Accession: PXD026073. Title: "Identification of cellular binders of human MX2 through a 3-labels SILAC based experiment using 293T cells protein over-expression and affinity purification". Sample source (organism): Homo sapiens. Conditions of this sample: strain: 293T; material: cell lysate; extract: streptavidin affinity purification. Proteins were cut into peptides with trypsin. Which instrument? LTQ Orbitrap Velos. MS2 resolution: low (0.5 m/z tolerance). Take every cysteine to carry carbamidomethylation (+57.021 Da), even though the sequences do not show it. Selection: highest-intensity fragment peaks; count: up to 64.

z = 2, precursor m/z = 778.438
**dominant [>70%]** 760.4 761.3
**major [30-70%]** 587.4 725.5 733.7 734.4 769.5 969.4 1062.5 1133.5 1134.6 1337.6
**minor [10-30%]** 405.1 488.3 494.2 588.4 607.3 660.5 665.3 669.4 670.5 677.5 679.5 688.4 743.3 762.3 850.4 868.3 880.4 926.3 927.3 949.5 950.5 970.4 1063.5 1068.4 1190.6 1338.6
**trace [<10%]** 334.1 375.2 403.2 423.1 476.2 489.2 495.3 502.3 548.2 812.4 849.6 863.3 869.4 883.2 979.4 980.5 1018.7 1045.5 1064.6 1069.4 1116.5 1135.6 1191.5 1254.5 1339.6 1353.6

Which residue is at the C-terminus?
Residue: alanine (A).

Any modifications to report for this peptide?
Yes, it has a SILAC label on K2.

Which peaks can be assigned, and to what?
587.4 = b5, 1133.5 = b10, 734.4 = b13²⁺, 769.5 = p-H2O²⁺, 969.4 = y9, 1062.5 = b9, 1337.6 = b12, 1134.6 = b10 M+1, 970.4 = y9 M+1, 1063.5 = b9 M+1, 688.4 = b6, 1338.6 = b12 M+1, 494.2 = y5, 607.3 = y6, 949.5 = b8, 1068.4 = y10, 669.4 = b12²⁺, 868.3 = y8, 488.3 = b4, 588.4 = b5 M+1, 850.4 = y8-H2O, 405.1 = y4-H2O, 1190.6 = b11, 950.5 = b8 M+1, 1069.4 = y10 M+1, 423.1 = y4, 1191.5 = b11 M+1, 375.2 = b3, 869.4 = y8 M+1, 495.3 = y5 M+1, 476.2 = y5-H2O, 1045.5 = b9-NH3, 1116.5 = b10-NH3, 489.2 = b4 M+1

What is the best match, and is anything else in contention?
LK(+4)EIVTNFLAGFEA (0.99)

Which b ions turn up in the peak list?
b3, b4, b5, b6, b8, b9, b10, b11, b12 and b13.

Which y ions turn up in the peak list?
y4, y5, y6, y8, y9 and y10.

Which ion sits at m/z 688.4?
The annotation at m/z 688.4 is b6, which stands for the first 6 residues (LKEIVT), charge 1+.

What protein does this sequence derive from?
ATP synthase F(1) complex subunit alpha, mitochondrial (ATP5F1A, P25705), residues 540 to 553.